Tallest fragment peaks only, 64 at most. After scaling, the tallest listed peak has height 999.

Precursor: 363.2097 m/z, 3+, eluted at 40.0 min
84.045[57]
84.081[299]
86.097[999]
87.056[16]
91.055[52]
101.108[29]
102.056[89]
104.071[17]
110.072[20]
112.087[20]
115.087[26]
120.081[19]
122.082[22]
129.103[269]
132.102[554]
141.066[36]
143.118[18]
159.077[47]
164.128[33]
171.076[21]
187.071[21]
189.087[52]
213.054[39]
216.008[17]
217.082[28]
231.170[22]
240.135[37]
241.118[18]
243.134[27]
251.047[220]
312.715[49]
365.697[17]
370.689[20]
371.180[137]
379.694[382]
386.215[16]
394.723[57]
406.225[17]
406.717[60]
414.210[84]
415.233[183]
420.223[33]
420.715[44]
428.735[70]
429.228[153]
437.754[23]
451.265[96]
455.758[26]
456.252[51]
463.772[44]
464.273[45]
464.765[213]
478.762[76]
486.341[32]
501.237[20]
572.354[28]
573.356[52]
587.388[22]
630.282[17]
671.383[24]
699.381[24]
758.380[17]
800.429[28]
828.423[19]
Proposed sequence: KENETRVVL [near certain]
Formula: C46H82N14O16
Calculated monoisotopic mass: 1086.6033 Da
Cleavages seen: 5 of 8
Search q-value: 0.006
Protein: Integrin alpha-IIb (ITGA2B, P08514)
Location: 709-717
Protein's organism: Homo sapiens
Precursor neutral mass: 1086.607 Da
Residues the ladder does not order: K1-E4
Interpreted peaks: 86.097 -> L/I immonium, 132.102 -> y1, 379.694 -> b6++, 84.081 -> K-NH3 immonium, 429.228 -> b7++, 371.180 -> b6-NH3++, 102.056 -> E immonium, 478.762 -> b8++, 84.045 -> E-H2O immonium, 420.715 -> b7-NH3++, 240.135 -> b2-H2O, 420.223 -> b7-H2O++, 486.341 -> y4, 101.108 -> a1, 231.170 -> y2, 587.388 -> y5, 370.689 -> b6-H2O++, 112.087 -> R-NH3 immonium, 241.118 -> b2-NH3, 758.380 -> b6, 87.056 -> N immonium

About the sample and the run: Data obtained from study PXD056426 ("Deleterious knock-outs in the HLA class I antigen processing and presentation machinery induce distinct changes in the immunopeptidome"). Organism of origin: Homo sapiens. Conditions of this sample: strain: HAP1; material: cultured cells; extract: HLA class I immunopeptides (W6/32 immunoprecipitation). Proteolytic digestion was not part of the sample preparation. The instrument was Q Exactive HF, and the fragmentation method was HCD.